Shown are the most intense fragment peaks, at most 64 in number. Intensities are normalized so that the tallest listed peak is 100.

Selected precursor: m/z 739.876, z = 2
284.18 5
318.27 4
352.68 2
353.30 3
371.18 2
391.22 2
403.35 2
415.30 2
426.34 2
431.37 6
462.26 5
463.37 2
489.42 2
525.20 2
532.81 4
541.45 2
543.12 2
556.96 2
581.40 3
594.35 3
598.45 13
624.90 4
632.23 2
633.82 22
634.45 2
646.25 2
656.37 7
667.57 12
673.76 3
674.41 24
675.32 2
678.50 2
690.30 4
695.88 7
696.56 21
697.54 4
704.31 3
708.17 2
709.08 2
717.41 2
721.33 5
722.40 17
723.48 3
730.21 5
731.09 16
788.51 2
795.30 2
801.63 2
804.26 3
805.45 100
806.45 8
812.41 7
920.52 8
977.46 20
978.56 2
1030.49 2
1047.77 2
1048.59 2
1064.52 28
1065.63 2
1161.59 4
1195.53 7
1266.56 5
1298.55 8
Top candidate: VLAMSGDPNYLHR(+6)
Estimated confidence: high
Mods: a heavy SILAC label on R13 | Chemical formula: C58[13C]6H101N19O19S | Explained intensity: 67% | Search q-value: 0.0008 | Protein: Serine/threonine-protein phosphatase 2A 65 kDa regulatory subunit A alpha isoform (Ppp2r1a, Q76MZ3) | Location: 486-498 | Order taken from the database: V1-L2, P8-N9
Ions assigned:
y6: 805.45
y9: 1064.52
b7: 674.41
y11²⁺: 633.82
y8: 977.46
precursor-H2O²⁺: 731.09
y10²⁺: 598.45
y6 M+1: 806.45
y7: 920.52
b12: 1298.55
b7-H2O: 656.37
y10: 1195.53
y3: 431.37
y11: 1266.56
b3: 284.18
y2: 318.27
y9²⁺: 532.81
b11: 1161.59
y4: 594.35
y6²⁺: 403.35
y8²⁺: 489.42
b7 M+1: 675.32
y9 M+1: 1065.63
b10-H2O: 1030.49
y8 M+1: 978.56

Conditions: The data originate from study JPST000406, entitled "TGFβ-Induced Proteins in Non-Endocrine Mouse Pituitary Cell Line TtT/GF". Derived from Mus musculus. Sample details: strain: TtT/GF; material: cultured cells; silac mix: vehicle (light) and TGFβ (heavy); fraction: fraction 16. Digestion: trypsin. The spectra were recorded on LTQ Orbitrap. MS2 resolution: low (0.5 m/z tolerance).